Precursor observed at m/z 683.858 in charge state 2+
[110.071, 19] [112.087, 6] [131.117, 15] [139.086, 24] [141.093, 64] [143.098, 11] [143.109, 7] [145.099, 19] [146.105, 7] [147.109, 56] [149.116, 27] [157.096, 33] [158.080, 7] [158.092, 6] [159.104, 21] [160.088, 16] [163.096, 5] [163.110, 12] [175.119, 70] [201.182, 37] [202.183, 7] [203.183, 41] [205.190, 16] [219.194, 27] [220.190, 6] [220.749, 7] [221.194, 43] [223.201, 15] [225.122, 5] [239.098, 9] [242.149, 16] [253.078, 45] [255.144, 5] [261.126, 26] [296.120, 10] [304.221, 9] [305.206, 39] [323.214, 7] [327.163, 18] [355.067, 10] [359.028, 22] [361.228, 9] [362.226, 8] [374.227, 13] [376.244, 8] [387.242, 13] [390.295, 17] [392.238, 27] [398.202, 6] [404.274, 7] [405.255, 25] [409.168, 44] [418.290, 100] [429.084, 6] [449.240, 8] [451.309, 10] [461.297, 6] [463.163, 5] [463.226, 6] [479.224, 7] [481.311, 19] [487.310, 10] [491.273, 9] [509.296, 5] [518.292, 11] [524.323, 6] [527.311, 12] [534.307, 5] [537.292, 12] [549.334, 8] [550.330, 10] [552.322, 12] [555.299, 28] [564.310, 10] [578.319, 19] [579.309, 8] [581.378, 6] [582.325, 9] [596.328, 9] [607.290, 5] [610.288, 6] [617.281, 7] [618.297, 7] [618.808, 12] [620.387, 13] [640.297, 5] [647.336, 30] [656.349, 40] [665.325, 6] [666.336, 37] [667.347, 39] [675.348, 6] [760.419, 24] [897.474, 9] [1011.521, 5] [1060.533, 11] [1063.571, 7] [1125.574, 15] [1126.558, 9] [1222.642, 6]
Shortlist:
  LQNNHIETLER	0.90
Modified residues: none; Elemental formula: C57H95N19O20; Monoisotopic mass: 1365.7001 Da; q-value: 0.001; Protein: Leucine rich repeat only protein 3 (A0A2R3SJZ5); Protein positions: 248-258; Taxon: Penaeus vannamei; Order not fixed by the main ion series: L1-Q2, T8-E10
Fragment ions: 110.07: imm H | 112.09: imm R-NH3 | 158.09: y1-NH3 | 175.12: y1 | 225.12: b2-NH3 | 242.15: b2 | 449.24: y7²⁺ | 518.29: y4 | 607.29: b5 | 618.81: y10-NH3²⁺ | 647.34: y5 | 675.35: precursor-NH3²⁺ | 760.42: y6 | 897.47: y7 | 1011.52: y8 | 1125.57: y9

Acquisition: Species of origin: Penaeus vannamei. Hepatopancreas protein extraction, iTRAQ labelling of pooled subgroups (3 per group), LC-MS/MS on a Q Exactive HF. Sample details: material: hepatopancreas; treatment: white spot syndrome virus infection; time: 12 h post infection. The digest was prepared with trypsin. The instrument used was Q Exactive HF.